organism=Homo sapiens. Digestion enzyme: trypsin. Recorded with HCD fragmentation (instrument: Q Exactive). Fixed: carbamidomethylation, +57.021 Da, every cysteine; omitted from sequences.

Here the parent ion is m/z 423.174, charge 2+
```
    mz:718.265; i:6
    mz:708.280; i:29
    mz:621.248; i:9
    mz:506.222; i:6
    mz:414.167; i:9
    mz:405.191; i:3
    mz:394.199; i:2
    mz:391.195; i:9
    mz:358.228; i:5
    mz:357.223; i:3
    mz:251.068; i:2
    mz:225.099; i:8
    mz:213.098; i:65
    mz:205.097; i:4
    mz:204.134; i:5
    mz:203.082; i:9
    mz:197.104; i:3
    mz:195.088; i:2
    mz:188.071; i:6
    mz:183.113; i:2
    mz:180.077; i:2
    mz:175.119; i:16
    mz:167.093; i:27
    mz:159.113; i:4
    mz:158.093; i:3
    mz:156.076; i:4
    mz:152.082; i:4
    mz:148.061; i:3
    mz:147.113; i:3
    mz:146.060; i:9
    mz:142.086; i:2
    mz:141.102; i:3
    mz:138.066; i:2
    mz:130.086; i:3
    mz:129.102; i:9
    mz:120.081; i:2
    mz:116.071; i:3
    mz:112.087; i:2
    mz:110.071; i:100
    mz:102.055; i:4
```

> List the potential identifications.
HSDDSER (prob. 99%)

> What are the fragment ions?
ion	m/z
immonium E	102.055
immonium H	110.071
immonium R-NH3	112.087
y1-NH3	158.093
y1	175.119
a2	197.104
b2	225.099
y3	391.195
precursor-H2O++	414.167
y4	506.222
y5	621.248
y6	708.280

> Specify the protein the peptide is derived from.
Filaggrin (FLG, P20930), residues 1279 to 1285.